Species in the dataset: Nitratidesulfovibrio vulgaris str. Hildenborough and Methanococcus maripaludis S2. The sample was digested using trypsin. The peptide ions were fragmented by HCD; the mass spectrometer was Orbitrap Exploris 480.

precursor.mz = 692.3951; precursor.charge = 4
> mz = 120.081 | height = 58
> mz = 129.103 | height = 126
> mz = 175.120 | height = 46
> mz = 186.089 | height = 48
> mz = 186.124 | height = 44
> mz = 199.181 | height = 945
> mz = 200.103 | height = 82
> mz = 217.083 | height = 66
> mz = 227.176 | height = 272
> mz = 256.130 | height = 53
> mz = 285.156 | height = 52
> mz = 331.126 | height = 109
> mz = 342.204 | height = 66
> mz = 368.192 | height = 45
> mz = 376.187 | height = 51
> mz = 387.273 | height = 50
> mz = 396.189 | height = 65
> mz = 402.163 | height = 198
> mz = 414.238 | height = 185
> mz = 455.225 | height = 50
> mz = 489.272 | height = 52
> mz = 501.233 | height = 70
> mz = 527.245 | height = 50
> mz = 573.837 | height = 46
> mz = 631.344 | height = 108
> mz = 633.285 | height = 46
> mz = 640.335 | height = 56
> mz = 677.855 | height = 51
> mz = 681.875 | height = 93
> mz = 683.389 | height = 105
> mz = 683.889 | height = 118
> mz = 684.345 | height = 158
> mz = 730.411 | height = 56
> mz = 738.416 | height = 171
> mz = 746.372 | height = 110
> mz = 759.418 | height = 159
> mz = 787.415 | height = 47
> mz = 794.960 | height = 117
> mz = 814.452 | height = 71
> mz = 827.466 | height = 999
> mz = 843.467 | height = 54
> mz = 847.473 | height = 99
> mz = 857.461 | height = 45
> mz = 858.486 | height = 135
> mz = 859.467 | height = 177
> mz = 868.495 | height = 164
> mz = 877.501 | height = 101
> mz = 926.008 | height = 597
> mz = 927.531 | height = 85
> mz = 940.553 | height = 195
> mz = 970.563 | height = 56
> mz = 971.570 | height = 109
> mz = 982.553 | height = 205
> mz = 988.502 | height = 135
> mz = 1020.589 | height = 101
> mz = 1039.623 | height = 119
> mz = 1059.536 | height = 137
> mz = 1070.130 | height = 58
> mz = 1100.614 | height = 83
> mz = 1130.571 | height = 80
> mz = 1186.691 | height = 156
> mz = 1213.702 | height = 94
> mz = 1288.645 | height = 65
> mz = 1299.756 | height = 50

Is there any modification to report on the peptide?
No, nothing to report.

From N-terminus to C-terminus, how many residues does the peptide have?
The peptide is 26 residues long.

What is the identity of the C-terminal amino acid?
Arginine, written R.

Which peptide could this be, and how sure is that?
{"LISENAVTGKPGDGKIFVIPVEDVIR": "99%"}

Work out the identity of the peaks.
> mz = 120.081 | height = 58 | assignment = Imm-F
> mz = 129.103 | height = 126 | assignment = unassigned
> mz = 175.120 | height = 46 | assignment = y1
> mz = 186.089 | height = 48 | assignment = internal NA
> mz = 186.124 | height = 44 | assignment = internal GK
> mz = 199.181 | height = 945 | assignment = a2
> mz = 200.103 | height = 82 | assignment = unassigned
> mz = 217.083 | height = 66 | assignment = internal SE
> mz = 227.176 | height = 272 | assignment = b2
> mz = 256.130 | height = 53 | assignment = unassigned
> mz = 285.156 | height = 52 | assignment = internal NAV
> mz = 331.126 | height = 109 | assignment = internal SEN
> mz = 342.204 | height = 66 | assignment = unassigned
> mz = 368.192 | height = 45 | assignment = unassigned
> mz = 376.187 | height = 51 | assignment = unassigned
> mz = 387.273 | height = 50 | assignment = y3
> mz = 396.189 | height = 65 | assignment = unassigned
> mz = 402.163 | height = 198 | assignment = internal SENA
> mz = 414.238 | height = 185 | assignment = y7^2
> mz = 455.225 | height = 50 | assignment = internal PGDGK
> mz = 489.272 | height = 52 | assignment = unassigned
> mz = 501.233 | height = 70 | assignment = unassigned
> mz = 527.245 | height = 50 | assignment = unassigned
> mz = 573.837 | height = 46 | assignment = unassigned
> mz = 631.344 | height = 108 | assignment = y5
> mz = 633.285 | height = 46 | assignment = unassigned
> mz = 640.335 | height = 56 | assignment = unassigned
> mz = 677.855 | height = 51 | assignment = unassigned
> mz = 681.875 | height = 93 | assignment = unassigned
> mz = 683.389 | height = 105 | assignment = unassigned
> mz = 683.889 | height = 118 | assignment = unassigned
> mz = 684.345 | height = 158 | assignment = unassigned
> mz = 730.411 | height = 56 | assignment = y6
> mz = 738.416 | height = 171 | assignment = unassigned
> mz = 746.372 | height = 110 | assignment = unassigned
> mz = 759.418 | height = 159 | assignment = unassigned
> mz = 787.415 | height = 47 | assignment = unassigned
> mz = 794.960 | height = 117 | assignment = unassigned
> mz = 814.452 | height = 71 | assignment = unassigned
> mz = 827.466 | height = 999 | assignment = y7
> mz = 843.467 | height = 54 | assignment = unassigned
> mz = 847.473 | height = 99 | assignment = y24^3
> mz = 857.461 | height = 45 | assignment = unassigned
> mz = 858.486 | height = 135 | assignment = unassigned
> mz = 859.467 | height = 177 | assignment = unassigned
> mz = 868.495 | height = 164 | assignment = y16-18^2
> mz = 877.501 | height = 101 | assignment = y16^2
> mz = 926.008 | height = 597 | assignment = unassigned
> mz = 927.531 | height = 85 | assignment = unassigned
> mz = 940.553 | height = 195 | assignment = y8
> mz = 970.563 | height = 56 | assignment = b19^2
> mz = 971.570 | height = 109 | assignment = unassigned
> mz = 982.553 | height = 205 | assignment = unassigned
> mz = 988.502 | height = 135 | assignment = unassigned
> mz = 1020.589 | height = 101 | assignment = y19^2
> mz = 1039.623 | height = 119 | assignment = y9
> mz = 1059.536 | height = 137 | assignment = unassigned
> mz = 1070.130 | height = 58 | assignment = y20^2
> mz = 1100.614 | height = 83 | assignment = unassigned
> mz = 1130.571 | height = 80 | assignment = unassigned
> mz = 1186.691 | height = 156 | assignment = y10
> mz = 1213.702 | height = 94 | assignment = unassigned
> mz = 1288.645 | height = 65 | assignment = unassigned
> mz = 1299.756 | height = 50 | assignment = unassigned

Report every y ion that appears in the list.
y1, y3, y5, y6, y7, y8, y9, y10, y16, y19, y20 and y24.

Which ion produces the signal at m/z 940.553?
m/z 940.553: y8, the last 8 residues (IPVEDVIR), charge 1+.